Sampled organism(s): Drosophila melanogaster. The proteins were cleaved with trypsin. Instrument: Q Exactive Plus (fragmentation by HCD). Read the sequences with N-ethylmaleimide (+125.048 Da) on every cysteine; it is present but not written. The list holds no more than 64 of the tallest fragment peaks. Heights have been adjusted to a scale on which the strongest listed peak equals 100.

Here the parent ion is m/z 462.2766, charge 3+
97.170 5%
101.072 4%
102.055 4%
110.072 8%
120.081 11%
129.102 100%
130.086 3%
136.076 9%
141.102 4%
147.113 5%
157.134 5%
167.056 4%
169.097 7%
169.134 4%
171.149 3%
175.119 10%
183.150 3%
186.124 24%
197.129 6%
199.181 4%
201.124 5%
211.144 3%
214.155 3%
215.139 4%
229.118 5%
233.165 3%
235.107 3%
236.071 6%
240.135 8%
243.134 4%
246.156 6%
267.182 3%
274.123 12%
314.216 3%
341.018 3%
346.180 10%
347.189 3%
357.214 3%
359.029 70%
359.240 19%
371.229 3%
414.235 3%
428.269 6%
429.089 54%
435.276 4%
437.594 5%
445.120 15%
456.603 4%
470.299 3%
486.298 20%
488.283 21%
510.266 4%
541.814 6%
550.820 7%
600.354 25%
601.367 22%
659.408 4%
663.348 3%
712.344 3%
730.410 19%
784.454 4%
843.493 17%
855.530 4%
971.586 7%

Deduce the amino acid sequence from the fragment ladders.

Converting the precursor at m/z 462.2766 (3+) to neutral mass gives 1383.808 Da.

y series | from C-terminus | start H2O + H+ (19.018):
y1 175.119: +156.101 = R
y2 246.156: +71.037 = A
y3 359.240: +113.084 = L/I
y4 488.283: +129.043 = E
y5 601.367: +113.084 = L/I
y6 730.410: +129.043 = E
y7 843.493: +113.083 = L/I
y8 971.586: +128.093 = K
From the end of the y ladder to the whole peptide (MH+): 413.23 = a gap, left open

Beginning at a proton (1.007), read the b ions from the N-terminus:
b2 186.124: +185.117 = a gap that may be G + K (this step gives no order)
b4 414.235: +228.111 = a gap that may be D + L/I, or E + V, or M + P (this step gives no order)
b? 784.454: +370.219 = a gap, left open

That gives [185.117][228.111]KLELELAR; these steps do not settle the rest. I and L are not distinguished.

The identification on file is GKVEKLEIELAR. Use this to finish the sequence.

- GK: calculated 185.116, observed 185.117
- VE: calculated 228.111, observed 228.111
Peptide mass: 1383.809 Da (calculated).

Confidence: very strong, 99%
Assigned peaks: y10²⁺ = 600.354; b2 = 186.124; y5 = 601.367; y4 = 488.283; y8²⁺ = 486.298; y3 = 359.240; y6 = 730.410; y7 = 843.493; y1 = 175.119; y8 = 971.586; y9²⁺ = 550.820; b2-NH3 = 169.097; y9-H2O²⁺ = 541.814; y2 = 246.156; immonium E = 102.055; prec-NH3³⁺ = 456.603; b7 = 784.454; b3-H2O = 267.182; internal VEKL = 470.299; b4 = 414.235; internal EKL = 371.229; internal KVE = 357.214